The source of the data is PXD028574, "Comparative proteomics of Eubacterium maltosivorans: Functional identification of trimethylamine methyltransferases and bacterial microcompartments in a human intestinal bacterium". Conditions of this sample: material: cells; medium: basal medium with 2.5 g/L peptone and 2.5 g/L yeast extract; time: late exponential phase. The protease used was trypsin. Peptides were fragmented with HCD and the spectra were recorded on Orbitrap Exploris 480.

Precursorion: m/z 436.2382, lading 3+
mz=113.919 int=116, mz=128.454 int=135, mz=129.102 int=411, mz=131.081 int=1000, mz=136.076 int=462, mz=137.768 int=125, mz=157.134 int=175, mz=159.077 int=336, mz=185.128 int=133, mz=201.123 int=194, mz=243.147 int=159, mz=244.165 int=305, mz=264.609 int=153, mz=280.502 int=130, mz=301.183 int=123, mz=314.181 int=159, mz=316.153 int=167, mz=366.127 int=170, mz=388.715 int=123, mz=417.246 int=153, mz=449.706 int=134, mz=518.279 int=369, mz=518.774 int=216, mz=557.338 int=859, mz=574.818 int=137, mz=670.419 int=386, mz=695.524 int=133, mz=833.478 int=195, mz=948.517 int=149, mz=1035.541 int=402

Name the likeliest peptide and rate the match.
{"SAISDYIANKPK": "99%"}

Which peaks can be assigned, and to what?
a2 131.08; y5 557.34; imm Y 136.08; y1-H2O 129.10; y9 1035.54; y6 670.42; y9++ 518.28; b2 159.08; y2 244.17; y7 833.48; int(IS) 201.12; int(AI-CO) 157.13; int(SDY) 366.13; int(ANK) 314.18; y7++ 417.25; y8 948.52; y10++ 574.82; int(AI) 185.13

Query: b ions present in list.
b2.